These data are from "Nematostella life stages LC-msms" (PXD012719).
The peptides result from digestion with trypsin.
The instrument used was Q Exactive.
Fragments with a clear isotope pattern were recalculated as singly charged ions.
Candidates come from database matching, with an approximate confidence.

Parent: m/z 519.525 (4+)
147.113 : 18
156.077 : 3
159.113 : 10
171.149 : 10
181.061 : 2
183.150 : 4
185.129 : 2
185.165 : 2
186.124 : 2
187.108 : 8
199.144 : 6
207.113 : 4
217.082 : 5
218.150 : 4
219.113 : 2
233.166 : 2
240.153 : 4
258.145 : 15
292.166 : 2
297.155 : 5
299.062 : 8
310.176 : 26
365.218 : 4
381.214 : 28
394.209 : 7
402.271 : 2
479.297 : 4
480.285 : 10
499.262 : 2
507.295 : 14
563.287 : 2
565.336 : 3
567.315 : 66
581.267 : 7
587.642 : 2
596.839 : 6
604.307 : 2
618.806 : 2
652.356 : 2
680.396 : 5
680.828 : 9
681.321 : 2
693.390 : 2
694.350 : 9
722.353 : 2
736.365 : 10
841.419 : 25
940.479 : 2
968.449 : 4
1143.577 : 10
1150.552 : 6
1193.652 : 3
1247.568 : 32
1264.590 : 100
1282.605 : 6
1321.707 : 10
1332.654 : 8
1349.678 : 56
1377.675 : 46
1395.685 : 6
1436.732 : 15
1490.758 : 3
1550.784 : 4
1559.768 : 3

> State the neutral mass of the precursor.
First m/z − 1.00728, then × 4: 2074.071 Da.

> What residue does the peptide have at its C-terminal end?
Lysine, i.e. K.

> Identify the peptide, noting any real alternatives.
EGKPLNDEERNLLSVAYK
How sure: 99%

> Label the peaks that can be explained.
- y1, 147.11
- int SV-28, 159.11
- int GK, 186.12
- int SV, 187.11
- int SVA, 258.15
- y2-18, 292.17
- b3-18, 297.16
- y2, 310.18
- y3, 381.21
- b4-18, 394.21
- y4, 480.29
- b5-18, 507.30
- y5, 567.32
- y15(3+), 587.64
- y10(2+), 596.84
- y11-18(2+), 652.36
- y6, 680.40
- b7-18, 736.37
- b10-18, 1150.55
- b11-18, 1264.59
- b11, 1282.61
- y11, 1321.71
- b12-18, 1377.68
- b12, 1395.69
- y12, 1436.73
- b13-18, 1490.76
- y13, 1550.78